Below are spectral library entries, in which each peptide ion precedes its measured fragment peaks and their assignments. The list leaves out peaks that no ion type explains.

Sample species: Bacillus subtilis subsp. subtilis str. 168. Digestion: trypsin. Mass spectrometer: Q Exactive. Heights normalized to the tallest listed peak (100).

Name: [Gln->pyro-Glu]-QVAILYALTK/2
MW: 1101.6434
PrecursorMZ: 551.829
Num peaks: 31
129.1029 10 y1-H2O
130.0870 4 y1-NH3
136.0763 4 Y immonium
147.1131 13 y1
157.1338 50 int. AI-CO
183.1134 18 a2
185.1288 10 int. AI
199.1813 8 int. IL-CO
211.1090 6 b2
215.1385 3 int. LT
227.1767 4 int. IL
230.1501 6 y2-H2O
235.1082 9 int. YA
248.1607 49 y2
254.1516 4 a3
277.1546 15 int. LY
282.1457 21 b3
286.1770 3 int. ALT
348.1920 43 int. LYA
361.2472 23 y3
367.2353 41 a4
390.2413 2 int. ILY
395.2309 25 b4
432.2831 30 y4
449.2425 5 int. YALT
461.2768 6 int. AILY
508.3143 3 b5
595.3462 63 y5
708.4302 100 y6
821.5126 7 y7
892.5538 2 y8
Conf.: high, 99%

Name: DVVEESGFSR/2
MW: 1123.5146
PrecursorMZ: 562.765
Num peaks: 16
102.0556 3 E immonium
120.0812 22 F immonium
158.0928 3 y1-NH3
175.1193 15 y1
187.1081 100 a2
215.1032 62 b2
245.1263 2 y2-NH3
262.1503 6 y2
314.1712 8 b3
409.2194 2 y3
466.2408 10 y4
553.2736 26 y5
665.2957 2 y6-NH3
682.3174 38 y6
811.3580 53 y7
910.4274 42 y8
Conf.: high, 99%